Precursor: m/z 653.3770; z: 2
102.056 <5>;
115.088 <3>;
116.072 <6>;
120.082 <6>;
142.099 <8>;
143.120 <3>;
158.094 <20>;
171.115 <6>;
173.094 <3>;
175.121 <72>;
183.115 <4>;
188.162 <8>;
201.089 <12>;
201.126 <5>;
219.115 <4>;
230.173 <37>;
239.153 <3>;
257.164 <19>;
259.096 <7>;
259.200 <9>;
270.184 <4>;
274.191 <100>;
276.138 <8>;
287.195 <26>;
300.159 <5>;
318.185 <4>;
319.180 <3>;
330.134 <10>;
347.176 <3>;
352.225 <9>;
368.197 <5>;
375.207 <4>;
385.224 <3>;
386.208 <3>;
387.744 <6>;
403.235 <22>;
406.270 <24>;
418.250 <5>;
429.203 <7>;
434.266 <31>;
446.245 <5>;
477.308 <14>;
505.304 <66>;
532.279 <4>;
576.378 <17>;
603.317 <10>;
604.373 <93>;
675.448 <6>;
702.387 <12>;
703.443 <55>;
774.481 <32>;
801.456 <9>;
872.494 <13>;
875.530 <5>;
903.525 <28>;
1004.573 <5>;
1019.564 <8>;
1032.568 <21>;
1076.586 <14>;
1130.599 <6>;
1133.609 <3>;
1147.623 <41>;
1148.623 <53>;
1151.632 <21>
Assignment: [TMT6plex]-GFAVVAEEVR
Conf.: 0.99
Calculated monoisotopic mass: 1304.7291 Da | Precursor mass error: +7.9 ppm | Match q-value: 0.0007 | Residues whose order the peaks leave open: none
Ions assigned: imm. E = 102.056, imm. F = 120.082, internal-AV-CO = 143.120, y1-NH3+ = 158.094, internal-AV = 171.115, internal-AE-CO = 173.094, y1+ = 175.121, internal-AE = 201.089, internal-FA = 219.115, intact tag = 230.173, y2-NH3+ = 257.164, internal-EE = 259.096, a1+ = 259.200, internal-AVV = 270.184, y2+ = 274.191, b1+ = 287.195, internal-VAE = 300.159, internal-FAV = 318.185, internal-AEE = 330.134, y3-H2O+ = 385.224, y3-NH3+ = 386.208, y3+ = 403.235, a2+ = 406.270, internal-VAEE = 429.203, b2+ = 434.266, a3+ = 477.308, b3+ = 505.304, y4+ = 532.279, a4+ = 576.378, y5+ = 603.317, b4+ = 604.373, a5+ = 675.448, y6+ = 702.387, b5+ = 703.443, b6+ = 774.481, y7+ = 801.456, y8+ = 872.494, a7+ = 875.530, b7+ = 903.525, a8+ = 1004.573, y9+ = 1019.564, b8+ = 1032.568

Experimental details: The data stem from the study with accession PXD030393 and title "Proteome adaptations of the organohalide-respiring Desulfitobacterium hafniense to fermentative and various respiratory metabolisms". Origin (species): Desulfitobacterium hafniense DCB-2. The digest was prepared with trypsin. Mass spectrometer: Orbitrap Fusion Lumos. Fragmentation method: HCD.